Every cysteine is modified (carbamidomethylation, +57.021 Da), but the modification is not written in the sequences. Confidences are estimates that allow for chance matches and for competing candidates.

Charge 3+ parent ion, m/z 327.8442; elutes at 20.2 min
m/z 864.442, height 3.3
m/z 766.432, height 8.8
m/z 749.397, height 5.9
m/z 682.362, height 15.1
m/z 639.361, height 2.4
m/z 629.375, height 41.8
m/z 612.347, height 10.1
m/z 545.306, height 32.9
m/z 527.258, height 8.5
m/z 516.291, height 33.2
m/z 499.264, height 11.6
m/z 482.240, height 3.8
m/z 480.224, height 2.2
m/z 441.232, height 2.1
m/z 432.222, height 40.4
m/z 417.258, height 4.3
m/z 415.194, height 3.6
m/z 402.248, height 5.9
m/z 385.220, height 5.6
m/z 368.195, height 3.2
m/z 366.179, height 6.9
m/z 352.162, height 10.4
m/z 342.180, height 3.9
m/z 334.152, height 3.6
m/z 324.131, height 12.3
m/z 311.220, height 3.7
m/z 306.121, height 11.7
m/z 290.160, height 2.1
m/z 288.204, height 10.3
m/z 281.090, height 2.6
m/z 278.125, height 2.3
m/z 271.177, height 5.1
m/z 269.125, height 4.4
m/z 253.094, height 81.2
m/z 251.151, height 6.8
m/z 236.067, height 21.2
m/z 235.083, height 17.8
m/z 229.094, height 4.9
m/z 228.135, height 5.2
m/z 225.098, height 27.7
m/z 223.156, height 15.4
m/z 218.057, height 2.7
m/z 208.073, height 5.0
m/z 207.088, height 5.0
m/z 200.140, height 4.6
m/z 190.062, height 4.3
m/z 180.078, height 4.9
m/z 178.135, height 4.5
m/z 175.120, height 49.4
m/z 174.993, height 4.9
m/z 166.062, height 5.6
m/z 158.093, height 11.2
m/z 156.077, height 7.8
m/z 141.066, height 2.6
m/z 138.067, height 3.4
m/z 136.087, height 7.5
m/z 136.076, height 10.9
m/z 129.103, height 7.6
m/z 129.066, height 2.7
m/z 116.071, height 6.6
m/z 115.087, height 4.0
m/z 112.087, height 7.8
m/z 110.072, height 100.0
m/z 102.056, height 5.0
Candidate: IADHLGAER - 0.80; VDHIDNIR - 0.05
Another sequence also explains some of the peaks.
Observed mass: 980.511 Da
Peak identities, taking the likeliest candidate:
imm(E): 102.056
imm(H): 110.072
imm(R-NH3): 112.087
y(1)-NH3: 158.093
y(1): 175.120
internal ADH: 324.131
internal DHL: 366.179
y(4)-NH3: 415.194
y(4): 432.222
y(5): 545.306
y(6): 682.362

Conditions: Conditions of this sample: material: cell pellet. The proteins underwent trypsin digestion. Measured on Q Exactive.